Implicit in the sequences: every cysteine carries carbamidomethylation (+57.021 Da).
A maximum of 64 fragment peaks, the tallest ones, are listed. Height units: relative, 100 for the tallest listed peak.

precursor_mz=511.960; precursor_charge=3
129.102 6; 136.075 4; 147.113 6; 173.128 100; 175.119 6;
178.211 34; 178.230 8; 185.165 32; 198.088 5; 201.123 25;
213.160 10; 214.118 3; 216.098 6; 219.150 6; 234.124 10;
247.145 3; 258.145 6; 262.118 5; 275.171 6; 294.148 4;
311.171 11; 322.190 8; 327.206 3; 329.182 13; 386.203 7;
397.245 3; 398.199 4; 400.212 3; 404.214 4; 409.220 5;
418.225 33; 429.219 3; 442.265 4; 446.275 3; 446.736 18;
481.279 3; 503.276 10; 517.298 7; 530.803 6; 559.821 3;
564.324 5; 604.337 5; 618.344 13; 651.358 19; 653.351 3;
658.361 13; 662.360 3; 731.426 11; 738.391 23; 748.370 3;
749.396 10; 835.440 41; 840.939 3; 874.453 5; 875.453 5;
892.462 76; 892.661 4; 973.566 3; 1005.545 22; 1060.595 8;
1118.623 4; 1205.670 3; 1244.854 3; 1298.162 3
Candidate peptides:
1) LVNFSK[GG]LTLEQK (secure, 99%)
PTMs: a diglycine remnant of ubiquitin on K6; Formula: C69H116N18O21; Calculated mass: 1532.8562 Da; Protein match: NBAS subunit of NRZ tethering complex (NBAS, A2RRP1); Observed mass: 1532.858 Da
Assigned peaks:
129.102 6 [y1-18]; 136.075 4 [?]; 147.113 6 [y1]; 173.128 100 [?]; 175.119 6 [?];
178.211 34 [?]; 178.230 8 [?]; 185.165 32 [a2]; 198.088 5 [?]; 201.123 25 [?];
213.160 10 [b2]; 214.118 3 [?]; 216.098 6 [?]; 219.150 6 [?]; 234.124 10 [?];
247.145 3 [?]; 258.145 6 [y2-17]; 262.118 5 [?]; 275.171 6 [y2]; 294.148 4 [?];
311.171 11 [?]; 322.190 8 [?]; 327.206 3 [b3]; 329.182 13 [?]; 386.203 7 [y3-18];
397.245 3 [?]; 398.199 4 [?]; 400.212 3 [?]; 404.214 4 [y3]; 409.220 5 [?];
418.225 33 [?]; 429.219 3 [?]; 442.265 4 [?]; 446.275 3 [?]; 446.736 18 [?];
481.279 3 [?]; 503.276 10 [?]; 517.298 7 [y4]; 530.803 6 [y8(2+)]; 559.821 3 [?];
564.324 5 [?]; 604.337 5 [y9(2+)]; 618.344 13 [y5]; 651.358 19 [?]; 653.351 3 [?];
658.361 13 [?]; 662.360 3 [?]; 731.426 11 [y6]; 738.391 23 [?]; 748.370 3 [?];
749.396 10 [?]; 835.440 41 [?]; 840.939 3 [?]; 874.453 5 [?]; 875.453 5 [?];
892.462 76 [?]; 892.661 4 [?]; 973.566 3 [y7]; 1005.545 22 [?]; 1060.595 8 [y8];
1118.623 4 [?]; 1205.670 3 [?]; 1244.854 3 [?]; 1298.162 3 [?]

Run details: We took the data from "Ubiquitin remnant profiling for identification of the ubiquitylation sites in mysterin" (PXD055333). Derived from Homo sapiens. The digestion used trypsin. Acquisition: HCD on Orbitrap Fusion Lumos.